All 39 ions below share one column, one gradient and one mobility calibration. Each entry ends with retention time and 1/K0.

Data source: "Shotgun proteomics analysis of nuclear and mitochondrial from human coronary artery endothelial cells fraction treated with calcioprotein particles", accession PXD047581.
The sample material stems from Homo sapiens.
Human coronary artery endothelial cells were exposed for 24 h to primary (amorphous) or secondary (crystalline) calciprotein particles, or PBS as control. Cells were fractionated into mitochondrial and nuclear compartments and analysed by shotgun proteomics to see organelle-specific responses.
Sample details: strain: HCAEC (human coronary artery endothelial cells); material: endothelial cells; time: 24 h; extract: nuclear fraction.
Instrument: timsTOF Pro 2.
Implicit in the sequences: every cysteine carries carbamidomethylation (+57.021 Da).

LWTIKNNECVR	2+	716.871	16.7	1.006
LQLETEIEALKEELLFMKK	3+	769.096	50.3	1.007
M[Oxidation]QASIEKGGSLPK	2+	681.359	9.7	1.025
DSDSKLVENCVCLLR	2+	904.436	29.7	1.158
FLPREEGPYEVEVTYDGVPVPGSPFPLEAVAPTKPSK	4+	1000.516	46.7	1.117
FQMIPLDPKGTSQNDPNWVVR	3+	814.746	40.9	0.933
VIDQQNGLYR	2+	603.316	13.6	0.901
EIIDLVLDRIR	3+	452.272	44.5	0.804
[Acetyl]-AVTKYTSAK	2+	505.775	11.4	0.849
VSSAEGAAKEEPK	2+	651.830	7.1	1.001
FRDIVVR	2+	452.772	12.7	0.831
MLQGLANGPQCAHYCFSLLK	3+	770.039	38.6	1.016
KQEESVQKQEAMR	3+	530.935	6.9	0.827
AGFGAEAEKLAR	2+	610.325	15.7	0.981
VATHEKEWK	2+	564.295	6.7	0.898
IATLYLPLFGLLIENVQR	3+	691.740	54.5	0.983
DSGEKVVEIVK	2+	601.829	16.0	0.934
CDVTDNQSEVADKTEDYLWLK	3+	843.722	35.5	0.956
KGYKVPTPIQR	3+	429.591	11.2	0.754
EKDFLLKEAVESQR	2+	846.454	20.2	1.103
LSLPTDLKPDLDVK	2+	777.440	51.1	1.059
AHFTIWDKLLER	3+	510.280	35.8	0.799
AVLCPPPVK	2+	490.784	18.2	0.832
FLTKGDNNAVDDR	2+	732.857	10.6	1.031
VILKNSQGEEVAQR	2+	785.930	10.2	1.035
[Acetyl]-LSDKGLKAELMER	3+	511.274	26.0	0.841
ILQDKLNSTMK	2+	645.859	13.7	0.968
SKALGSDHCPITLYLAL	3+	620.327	43.0	0.797
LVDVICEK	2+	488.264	18.7	0.816
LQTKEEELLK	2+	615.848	13.1	0.976
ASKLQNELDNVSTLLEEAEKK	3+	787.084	42.0	1.035
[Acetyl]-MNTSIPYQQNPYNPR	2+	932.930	33.4	1.188
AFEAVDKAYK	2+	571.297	12.0	0.927
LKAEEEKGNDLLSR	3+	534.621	11.1	0.810
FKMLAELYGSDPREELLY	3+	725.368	45.3	0.930
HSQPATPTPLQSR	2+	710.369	10.0	0.987
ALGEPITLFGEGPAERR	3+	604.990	34.6	0.877
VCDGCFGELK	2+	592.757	18.0	0.907
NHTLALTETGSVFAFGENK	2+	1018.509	36.1	1.192